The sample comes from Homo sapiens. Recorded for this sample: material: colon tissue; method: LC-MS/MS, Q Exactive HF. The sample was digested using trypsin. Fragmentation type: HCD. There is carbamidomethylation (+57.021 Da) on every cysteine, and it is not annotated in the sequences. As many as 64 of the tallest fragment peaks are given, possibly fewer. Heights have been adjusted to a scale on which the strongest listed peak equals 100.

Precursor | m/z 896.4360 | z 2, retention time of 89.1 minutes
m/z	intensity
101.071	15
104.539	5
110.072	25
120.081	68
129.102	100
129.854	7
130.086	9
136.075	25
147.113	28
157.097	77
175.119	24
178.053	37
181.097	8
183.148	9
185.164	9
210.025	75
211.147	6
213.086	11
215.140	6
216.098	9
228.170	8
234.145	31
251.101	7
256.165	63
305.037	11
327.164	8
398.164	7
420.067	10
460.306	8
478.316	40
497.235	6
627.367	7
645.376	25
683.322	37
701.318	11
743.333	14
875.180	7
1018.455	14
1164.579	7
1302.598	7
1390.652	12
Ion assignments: y1+ = 147.113, y2+ = 234.145, y6+ = 743.333, y8+ = 1018.455, y11+ = 1302.598, b1+ = 157.097, b2+ = 256.165, y1-NH3+ = 130.086, a1+ = 129.102, a2+ = 228.170, immonium Q = 101.071, immonium H = 110.072, immonium F = 120.081
First choice: (+43.01)-IVFSGNLFQHQEDSK
How sure: 0.99
Modifications: carbamylation on the N-terminus
Chemical formula: C79H118N22O26
Source protein: Protein Niban 2 (NIBAN2, Q96TA1)
Organism: Homo sapiens
Stretches of unproven order: F3-S4, G5-L7, F8-Q9, H10-D13